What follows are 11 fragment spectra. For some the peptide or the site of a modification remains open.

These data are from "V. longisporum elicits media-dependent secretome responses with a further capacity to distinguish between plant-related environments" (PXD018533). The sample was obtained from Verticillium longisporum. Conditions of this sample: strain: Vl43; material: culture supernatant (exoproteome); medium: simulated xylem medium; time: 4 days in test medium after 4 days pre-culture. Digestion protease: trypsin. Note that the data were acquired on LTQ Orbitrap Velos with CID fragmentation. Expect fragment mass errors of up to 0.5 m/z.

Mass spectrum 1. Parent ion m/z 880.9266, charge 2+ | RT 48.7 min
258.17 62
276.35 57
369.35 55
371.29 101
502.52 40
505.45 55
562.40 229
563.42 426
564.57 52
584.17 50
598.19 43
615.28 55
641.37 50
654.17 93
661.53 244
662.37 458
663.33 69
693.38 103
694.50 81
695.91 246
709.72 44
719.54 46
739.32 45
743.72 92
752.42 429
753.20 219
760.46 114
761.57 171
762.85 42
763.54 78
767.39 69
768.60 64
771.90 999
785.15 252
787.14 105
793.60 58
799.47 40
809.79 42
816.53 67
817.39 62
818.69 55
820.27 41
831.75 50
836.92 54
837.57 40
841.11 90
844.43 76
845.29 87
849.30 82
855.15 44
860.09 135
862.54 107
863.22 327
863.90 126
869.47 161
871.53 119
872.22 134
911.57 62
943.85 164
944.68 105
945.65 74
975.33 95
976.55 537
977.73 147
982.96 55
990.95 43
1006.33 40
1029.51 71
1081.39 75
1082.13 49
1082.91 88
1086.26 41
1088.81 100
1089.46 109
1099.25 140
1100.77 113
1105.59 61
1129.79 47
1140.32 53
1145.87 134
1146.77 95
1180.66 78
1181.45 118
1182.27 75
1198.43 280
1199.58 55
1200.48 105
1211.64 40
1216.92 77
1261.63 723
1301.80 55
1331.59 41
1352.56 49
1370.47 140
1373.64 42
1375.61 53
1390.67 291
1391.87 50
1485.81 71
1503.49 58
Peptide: AWIEN(deam)GITNVVGDN(deam)TR (confident)
Fragment assignments:
- y12+, 1261.63
- y9+, 976.55
- y6+, 662.37
- y14++, 752.42
- y5+, 563.42
- y13+, 1390.67
- b11+, 1198.43
- y13++, 695.91
- y7+, 761.57
- b8-NH3+, 869.47
- y9+ isotope, 977.73
- b13+, 1370.47
- precursor-H2O++, 872.22
- y10+, 1089.46
- b3+, 371.29
- b6-H2O+, 654.17
- b11-H2O+, 1180.66
- b7-H2O+, 767.39
- y6+ isotope, 663.33
- y2+, 276.35
- b11+ isotope, 1199.58
- b5+, 615.28
- y5+ isotope, 564.57
- b13-H2O+, 1352.56
- b5-NH3+, 598.19
- y13-NH3+, 1373.64

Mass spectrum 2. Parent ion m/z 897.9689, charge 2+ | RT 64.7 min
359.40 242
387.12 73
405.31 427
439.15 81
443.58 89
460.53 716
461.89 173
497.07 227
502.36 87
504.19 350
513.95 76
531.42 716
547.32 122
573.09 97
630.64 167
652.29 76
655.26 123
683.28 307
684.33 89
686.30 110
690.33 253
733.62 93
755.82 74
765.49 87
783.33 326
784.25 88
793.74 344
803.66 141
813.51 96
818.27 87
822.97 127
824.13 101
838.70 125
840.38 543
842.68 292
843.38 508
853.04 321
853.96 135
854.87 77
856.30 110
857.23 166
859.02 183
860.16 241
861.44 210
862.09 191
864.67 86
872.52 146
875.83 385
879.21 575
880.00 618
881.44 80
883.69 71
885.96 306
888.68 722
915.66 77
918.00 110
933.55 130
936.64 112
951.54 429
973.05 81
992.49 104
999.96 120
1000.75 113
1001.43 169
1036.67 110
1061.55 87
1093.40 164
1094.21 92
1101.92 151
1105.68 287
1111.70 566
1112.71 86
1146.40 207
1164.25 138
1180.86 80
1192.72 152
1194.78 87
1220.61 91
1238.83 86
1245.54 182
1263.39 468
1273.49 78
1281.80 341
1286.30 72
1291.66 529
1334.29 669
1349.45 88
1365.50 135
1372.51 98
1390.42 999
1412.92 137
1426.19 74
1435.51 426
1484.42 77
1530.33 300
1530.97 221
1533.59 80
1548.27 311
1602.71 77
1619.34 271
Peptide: VVDTVAFM(ox)LIDAVE(me)SR (fairly confident)
Fragment assignments:
- precursor-H2O++, 888.68
- b8+, 879.21
- b12+, 1291.66
- y3+, 405.31
- y4+, 504.19
- y11+, 1281.80
- b10+, 1105.68
- y6+, 690.33
- b8-H2O+, 861.44
- b9+, 992.49
- b11+, 1220.61
- b14+, 1533.59
- b12-H2O+, 1273.49
- b15-H2O+, 1602.71

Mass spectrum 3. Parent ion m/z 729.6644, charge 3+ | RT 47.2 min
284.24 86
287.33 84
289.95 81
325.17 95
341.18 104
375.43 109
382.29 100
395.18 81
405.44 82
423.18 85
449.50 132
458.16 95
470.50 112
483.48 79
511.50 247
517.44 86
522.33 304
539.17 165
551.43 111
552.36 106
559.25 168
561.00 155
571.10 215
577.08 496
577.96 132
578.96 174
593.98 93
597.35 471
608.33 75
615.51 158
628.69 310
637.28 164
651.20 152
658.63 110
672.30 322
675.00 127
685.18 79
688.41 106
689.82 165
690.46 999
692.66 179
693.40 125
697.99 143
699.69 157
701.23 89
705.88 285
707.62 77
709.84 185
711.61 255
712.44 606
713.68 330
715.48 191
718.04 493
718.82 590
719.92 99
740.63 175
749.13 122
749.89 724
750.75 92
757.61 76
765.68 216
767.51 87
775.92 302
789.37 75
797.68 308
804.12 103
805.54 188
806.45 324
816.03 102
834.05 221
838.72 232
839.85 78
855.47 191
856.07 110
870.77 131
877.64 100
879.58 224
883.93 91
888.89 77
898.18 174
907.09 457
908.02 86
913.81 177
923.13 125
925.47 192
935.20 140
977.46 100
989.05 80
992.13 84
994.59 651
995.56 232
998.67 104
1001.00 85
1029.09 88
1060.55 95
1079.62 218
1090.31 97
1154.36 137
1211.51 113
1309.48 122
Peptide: N(deam)GM(ox)TGVINQNFDNQDFSLR (fairly confident)
Fragment assignments:
- b7+, 690.46
- y8+, 994.59
- b11++, 597.35
- b16++, 907.09
- y10++, 628.69
- y4+, 522.33
- b14++, 775.92
- y8+ isotope, 995.56
- y7+, 879.58
- y6+, 765.68
- y14++, 855.47
- y11++, 692.66
- b6-H2O+, 559.25
- y5+, 637.28
- y3+, 375.43

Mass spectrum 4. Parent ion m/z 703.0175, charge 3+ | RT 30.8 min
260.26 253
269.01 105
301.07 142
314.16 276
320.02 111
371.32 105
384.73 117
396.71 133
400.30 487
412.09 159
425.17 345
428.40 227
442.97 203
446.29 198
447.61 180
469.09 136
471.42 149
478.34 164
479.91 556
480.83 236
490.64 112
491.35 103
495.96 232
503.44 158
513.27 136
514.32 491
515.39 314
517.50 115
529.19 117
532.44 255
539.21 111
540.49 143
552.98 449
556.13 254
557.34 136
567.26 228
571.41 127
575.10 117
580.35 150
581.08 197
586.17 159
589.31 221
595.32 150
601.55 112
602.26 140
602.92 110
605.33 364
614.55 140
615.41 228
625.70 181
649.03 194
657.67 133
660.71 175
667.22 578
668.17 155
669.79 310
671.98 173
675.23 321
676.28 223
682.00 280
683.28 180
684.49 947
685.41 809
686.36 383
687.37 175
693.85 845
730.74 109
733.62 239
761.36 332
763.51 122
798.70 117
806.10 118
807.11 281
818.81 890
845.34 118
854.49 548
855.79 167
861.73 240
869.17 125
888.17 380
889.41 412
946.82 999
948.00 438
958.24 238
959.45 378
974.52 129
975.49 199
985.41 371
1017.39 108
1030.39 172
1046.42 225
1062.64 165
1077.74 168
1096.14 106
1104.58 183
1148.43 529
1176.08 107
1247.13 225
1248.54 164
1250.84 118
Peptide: TLNAADVGDKYPQ(deam)TPM(ox)QIK (tentative) or TLNAADVGDKYPQTPM(ox)Q(deam)IK (doubtful)
These differ only in where the modification sits.
Fragment assignments (best match):
- y17++, 946.82
- y14++, 818.81
- y15++, 854.49
- b11+, 1148.43
- b4+, 400.30
- y8+, 959.45
- b10+, 985.41
- y13++, 761.36
- y2+, 260.26
- y11++, 683.28
- b6+, 586.17
- a3+, 301.07

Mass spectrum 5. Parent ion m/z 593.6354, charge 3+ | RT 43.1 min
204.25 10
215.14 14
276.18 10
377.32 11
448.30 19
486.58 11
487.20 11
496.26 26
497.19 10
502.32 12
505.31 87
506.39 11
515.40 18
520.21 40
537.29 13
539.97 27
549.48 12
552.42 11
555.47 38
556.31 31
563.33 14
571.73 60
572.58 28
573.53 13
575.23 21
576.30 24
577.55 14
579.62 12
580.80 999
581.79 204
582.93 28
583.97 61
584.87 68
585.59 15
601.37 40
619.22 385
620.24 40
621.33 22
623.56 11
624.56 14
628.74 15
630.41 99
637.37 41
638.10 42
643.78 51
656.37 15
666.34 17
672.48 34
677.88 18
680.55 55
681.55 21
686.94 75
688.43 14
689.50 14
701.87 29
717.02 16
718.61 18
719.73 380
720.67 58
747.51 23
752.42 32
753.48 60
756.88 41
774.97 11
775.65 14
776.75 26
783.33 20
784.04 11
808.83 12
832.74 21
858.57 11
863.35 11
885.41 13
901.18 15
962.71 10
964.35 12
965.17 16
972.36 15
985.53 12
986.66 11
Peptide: GSDFLVPTSGQ(deam)ALGATTR (fairly confident)
Fragment assignments:
- y12++, 580.80
- b6+, 619.22
- y13++, 630.41
- y5+, 505.31
- y14++, 686.94
- b5+, 520.21
- b6+ isotope, 620.24
- b15++, 701.87
- y5+ isotope, 506.39

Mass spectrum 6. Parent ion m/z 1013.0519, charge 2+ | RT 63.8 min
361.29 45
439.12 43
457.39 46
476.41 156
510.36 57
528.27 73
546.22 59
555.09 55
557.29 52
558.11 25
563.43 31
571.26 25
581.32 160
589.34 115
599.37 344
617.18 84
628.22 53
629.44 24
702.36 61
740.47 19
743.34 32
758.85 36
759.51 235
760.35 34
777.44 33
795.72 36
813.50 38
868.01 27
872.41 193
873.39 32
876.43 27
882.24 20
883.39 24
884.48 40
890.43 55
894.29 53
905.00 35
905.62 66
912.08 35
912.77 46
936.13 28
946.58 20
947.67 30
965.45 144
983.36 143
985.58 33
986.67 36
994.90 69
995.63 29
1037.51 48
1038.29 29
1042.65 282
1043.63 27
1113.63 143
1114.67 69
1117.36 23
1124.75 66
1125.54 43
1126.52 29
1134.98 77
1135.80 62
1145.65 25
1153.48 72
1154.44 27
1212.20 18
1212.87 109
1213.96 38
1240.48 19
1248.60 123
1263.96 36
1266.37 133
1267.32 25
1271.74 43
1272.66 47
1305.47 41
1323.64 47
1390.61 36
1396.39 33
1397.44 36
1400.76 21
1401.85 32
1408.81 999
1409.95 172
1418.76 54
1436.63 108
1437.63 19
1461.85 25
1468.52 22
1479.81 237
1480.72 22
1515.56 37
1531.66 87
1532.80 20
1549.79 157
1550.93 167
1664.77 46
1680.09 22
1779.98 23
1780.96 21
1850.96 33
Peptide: TGGTSAAAPVVAGIIGLLN(deam)DAR (confident)
Fragment assignments:
- y14+, 1408.81
- b8-H2O+, 599.37
- y10+, 1042.65
- y15+, 1479.81
- y7+, 759.51
- y8+, 872.41
- y14+ isotope, 1409.95
- y16+, 1550.93
- b18+, 1549.79
- y4+, 476.41
- b12-H2O+, 965.45
- b12+, 983.36
- y11+, 1113.63
- b15-H2O+, 1248.60
- y5+, 589.34
- y12+, 1212.87
- b17+, 1436.63
- b8+, 617.18
- b7-H2O+, 528.27
- b14+, 1153.48
- y11+ isotope, 1114.67
- y6+, 702.36
- b7+, 546.22
- b17-H2O+, 1418.76
- b16+, 1323.64
- b19+, 1664.77
- y3+, 361.29
- a11+, 884.48
- b10+, 813.50
- y12+ isotope, 1213.96
- y7+ isotope, 760.35
- b21+, 1850.96
- y9+, 985.58
- y8+ isotope, 873.39
- y10+ isotope, 1043.63
- b14+ isotope, 1154.44
- y15-H2O+, 1461.85
- y5-H2O+, 571.26
- b20+, 1779.98
- y15+ isotope, 1480.72
- b20+ isotope, 1780.96
- b17+ isotope, 1437.63

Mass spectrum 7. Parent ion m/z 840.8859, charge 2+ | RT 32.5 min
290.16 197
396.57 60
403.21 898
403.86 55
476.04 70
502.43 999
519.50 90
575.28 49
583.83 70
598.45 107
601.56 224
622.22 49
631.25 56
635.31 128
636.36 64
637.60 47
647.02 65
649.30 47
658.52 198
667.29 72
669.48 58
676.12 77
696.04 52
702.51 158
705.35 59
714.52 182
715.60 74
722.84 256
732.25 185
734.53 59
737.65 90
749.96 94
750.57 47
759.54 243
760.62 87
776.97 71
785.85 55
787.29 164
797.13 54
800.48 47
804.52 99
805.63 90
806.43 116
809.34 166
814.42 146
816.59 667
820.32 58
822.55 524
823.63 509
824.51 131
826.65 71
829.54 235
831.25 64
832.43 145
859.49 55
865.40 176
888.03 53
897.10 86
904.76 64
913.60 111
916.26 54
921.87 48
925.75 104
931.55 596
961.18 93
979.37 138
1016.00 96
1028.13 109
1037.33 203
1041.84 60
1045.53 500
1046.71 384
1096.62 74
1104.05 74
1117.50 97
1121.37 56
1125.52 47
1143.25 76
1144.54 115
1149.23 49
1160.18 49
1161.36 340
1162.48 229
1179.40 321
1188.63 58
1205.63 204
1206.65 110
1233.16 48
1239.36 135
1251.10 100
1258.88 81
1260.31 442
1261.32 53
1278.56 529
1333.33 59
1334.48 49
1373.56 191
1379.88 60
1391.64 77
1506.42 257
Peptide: AFQ(deam)QC(cam)NN(deam)GGTVVLDR (leaning) or AFQQ(deam)C(cam)NN(deam)GGTVVLDR (doubtful)
These differ only in where the modification sits.
Fragment assignments (best match):
- y4+, 502.43
- y3+, 403.21
- y8+, 816.59
- y9+, 931.55
- b12+, 1278.56
- y10+, 1045.53
- y10+ isotope, 1046.71
- b11-H2O+, 1161.36
- b11+, 1179.40
- y7+, 759.54
- y5+, 601.56
- y11+, 1205.63
- y12-H2O++, 658.52
- y2+, 290.16
- b13-H2O+, 1373.56
- b6-H2O+, 732.25
- b7+, 865.40
- y6+, 702.51
- b9+, 979.37
- y9-H2O+, 913.60
- y11+ isotope, 1206.65
- y7+ isotope, 760.62
- b13+, 1391.64
- y11-NH3+, 1188.63

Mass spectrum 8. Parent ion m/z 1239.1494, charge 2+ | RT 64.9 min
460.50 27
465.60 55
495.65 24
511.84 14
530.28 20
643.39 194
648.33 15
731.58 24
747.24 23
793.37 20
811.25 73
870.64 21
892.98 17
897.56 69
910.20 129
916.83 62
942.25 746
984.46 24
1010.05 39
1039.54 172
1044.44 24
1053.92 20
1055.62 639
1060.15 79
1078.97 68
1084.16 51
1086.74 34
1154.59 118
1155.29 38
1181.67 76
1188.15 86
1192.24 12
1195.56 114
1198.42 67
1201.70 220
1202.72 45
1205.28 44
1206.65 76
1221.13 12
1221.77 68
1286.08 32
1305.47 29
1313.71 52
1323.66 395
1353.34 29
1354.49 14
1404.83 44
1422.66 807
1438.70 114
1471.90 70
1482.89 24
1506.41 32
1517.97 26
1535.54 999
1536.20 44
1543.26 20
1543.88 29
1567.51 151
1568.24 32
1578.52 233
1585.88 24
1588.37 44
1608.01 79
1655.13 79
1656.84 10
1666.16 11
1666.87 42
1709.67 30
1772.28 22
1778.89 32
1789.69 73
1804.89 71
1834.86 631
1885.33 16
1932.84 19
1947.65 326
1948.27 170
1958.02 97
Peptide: VDESVIPAVEGGGIVIPNPNPLSGF (fairly confident)
Fragment assignments:
- b16+, 1535.54
- b15+, 1422.66
- y9+, 942.25
- y10+, 1055.62
- y19+, 1834.86
- b14+, 1323.66
- y20+, 1947.65
- b6+, 643.39
- b10+, 1039.54
- y16+, 1567.51
- b9+, 910.20
- y11+, 1154.59
- y15+, 1438.70
- b20+, 1958.02
- b8+, 811.25
- b15-H2O+, 1404.83
- y17+, 1666.87
- b14-H2O+, 1305.47
- b8-H2O+, 793.37
- b5+, 530.28

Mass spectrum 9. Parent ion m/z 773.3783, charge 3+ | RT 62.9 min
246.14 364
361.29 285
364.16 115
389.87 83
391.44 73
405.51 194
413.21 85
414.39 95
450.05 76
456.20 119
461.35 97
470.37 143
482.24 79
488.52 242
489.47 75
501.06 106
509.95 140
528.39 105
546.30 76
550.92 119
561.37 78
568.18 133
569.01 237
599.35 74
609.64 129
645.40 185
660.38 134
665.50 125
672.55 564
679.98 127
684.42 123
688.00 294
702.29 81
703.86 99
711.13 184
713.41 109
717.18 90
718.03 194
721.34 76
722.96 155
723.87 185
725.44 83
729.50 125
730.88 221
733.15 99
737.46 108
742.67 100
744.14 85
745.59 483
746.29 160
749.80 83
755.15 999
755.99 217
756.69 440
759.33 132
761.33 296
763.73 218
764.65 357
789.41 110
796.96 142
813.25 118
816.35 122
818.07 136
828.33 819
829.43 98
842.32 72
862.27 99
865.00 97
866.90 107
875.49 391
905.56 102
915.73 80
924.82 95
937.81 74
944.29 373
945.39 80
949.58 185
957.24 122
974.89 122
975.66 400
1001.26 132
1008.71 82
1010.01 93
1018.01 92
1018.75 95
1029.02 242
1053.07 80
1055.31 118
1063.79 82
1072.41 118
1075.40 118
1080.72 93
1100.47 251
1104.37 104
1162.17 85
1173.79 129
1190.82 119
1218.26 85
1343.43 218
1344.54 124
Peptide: AVIDAVDFIGVNEFPYYE(me)DK (fairly confident)
Fragment assignments:
- y6+, 828.33
- b13++, 672.55
- b14++, 745.59
- y14++, 875.49
- b9+, 944.29
- y11++, 688.00
- b11+, 1100.47
- b18++, 1029.02
- b13+, 1343.43
- y13++, 818.07
- y4+, 568.18
- b10+, 1001.26
- b13+ isotope, 1344.54
- b17++ or y7-H2O+, 957.24
- b8-H2O+, 813.25
- b10++, 501.06
- y8+, 1104.37
- y6+ isotope, 829.43
- y15++, 924.82
- y17++, 1018.01
- y9+, 1218.26
- y12++, 744.14
- b9+ isotope, 945.39

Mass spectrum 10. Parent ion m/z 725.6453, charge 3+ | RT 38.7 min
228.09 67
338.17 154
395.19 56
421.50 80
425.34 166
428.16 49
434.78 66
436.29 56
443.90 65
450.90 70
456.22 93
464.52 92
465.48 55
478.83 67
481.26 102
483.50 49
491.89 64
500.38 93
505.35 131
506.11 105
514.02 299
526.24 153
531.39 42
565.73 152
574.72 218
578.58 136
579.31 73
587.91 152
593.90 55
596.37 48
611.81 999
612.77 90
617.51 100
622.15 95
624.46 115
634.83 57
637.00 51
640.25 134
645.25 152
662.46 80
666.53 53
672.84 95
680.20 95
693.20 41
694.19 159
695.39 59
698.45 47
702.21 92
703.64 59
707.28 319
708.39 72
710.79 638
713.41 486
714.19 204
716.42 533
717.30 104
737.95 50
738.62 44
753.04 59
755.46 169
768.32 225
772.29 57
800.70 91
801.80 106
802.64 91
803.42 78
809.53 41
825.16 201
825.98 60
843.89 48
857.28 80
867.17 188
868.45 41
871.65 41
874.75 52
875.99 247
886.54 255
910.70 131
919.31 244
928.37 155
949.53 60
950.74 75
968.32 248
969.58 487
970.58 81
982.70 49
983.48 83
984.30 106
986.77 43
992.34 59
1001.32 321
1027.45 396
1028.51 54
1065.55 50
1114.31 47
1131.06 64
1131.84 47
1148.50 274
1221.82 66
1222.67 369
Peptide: AN(deam)AHQGNYAVFDMDNTSYR (tentative) or ANAHQGN(deam)YAVFDMDNTSYR (doubtful) or ANAHQ(deam)GNYAVFDMDNTSYR (doubtful)
These differ only in where the modification sits.
Fragment assignments (best match):
- b13++, 710.79
- b10+, 1027.45
- y8+, 1001.32
- y9+, 1148.50
- y7+, 886.54
- b16++, 875.99
- b17++, 919.31
- b14++, 768.32
- y9++, 574.72
- y6+, 755.46
- y3+, 425.34
- b7+, 694.19
- b9+, 928.37
- y2+, 338.17
- y4+, 526.24
- b12++, 645.25
- b11++, 587.91
- y5+, 640.25
- b10-H2O++ or b5-H2O+, 505.35
- y10++, 624.46
- y8-NH3+, 984.30
- b8+, 857.28
- b4+, 395.19
- b10+ isotope, 1028.51

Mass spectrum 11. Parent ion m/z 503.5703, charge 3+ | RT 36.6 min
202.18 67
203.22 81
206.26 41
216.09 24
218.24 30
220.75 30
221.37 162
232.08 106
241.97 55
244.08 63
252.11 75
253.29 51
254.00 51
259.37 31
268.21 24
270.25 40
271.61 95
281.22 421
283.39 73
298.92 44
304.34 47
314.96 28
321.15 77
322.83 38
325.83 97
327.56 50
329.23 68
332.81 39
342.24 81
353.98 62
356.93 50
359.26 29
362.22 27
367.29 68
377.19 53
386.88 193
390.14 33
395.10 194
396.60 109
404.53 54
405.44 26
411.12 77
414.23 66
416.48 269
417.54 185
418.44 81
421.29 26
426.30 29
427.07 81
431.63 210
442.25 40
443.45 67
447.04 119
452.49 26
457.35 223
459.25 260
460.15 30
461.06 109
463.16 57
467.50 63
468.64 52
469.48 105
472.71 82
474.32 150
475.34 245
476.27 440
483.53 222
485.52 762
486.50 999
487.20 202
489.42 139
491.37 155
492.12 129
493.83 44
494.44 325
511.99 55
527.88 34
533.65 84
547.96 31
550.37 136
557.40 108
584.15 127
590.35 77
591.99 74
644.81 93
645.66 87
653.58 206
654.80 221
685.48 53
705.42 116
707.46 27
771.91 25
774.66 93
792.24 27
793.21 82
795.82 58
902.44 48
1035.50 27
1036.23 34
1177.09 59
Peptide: SLQDLYAQDANN(deam)R (tentative) or SLQDLYAQDAN(deam)NR (doubtful) or SLQDLYAQ(deam)DANNR (doubtful)
These differ only in where the modification sits.
Fragment assignments (best match):
- y8++, 476.27
- y4+, 475.34
- y11++, 654.80
- y7++, 395.10
- b7++, 396.60
- b5+, 557.40
- y9++, 533.65
- y5+, 590.35
- b3+, 329.23